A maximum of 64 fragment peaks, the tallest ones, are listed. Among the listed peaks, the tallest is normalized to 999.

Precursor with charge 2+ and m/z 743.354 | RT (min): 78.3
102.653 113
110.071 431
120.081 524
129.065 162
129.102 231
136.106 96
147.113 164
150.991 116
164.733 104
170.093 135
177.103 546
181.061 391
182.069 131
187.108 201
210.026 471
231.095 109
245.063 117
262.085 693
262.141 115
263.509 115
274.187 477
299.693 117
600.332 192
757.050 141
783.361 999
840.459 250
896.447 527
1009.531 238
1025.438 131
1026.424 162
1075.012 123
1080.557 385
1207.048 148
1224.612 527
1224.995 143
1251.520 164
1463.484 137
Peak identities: 147.11 -> y1 +K, 783.36 -> y8, 896.45 -> y9 +I, 1009.53 -> y10 +L, 1080.56 -> y11 +A, 1224.61 -> y13 +GS, 262.09 -> b2 +NM(ox), 129.10 -> y1-H2O, 120.08 -> imm(F)
Rank 1: NM(ox)GSALIGNGFSSSK
Certainty: 0.90
PTMs: oxidation on M2
Theoretical neutral mass: 1484.6929 Da
Share of listed intensity explained: 44%
Measured neutral mass: 1484.693 Da
Order not fixed by the main ion series: N1-M2, G3-S4, G8-S14

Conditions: Digestion: trypsin.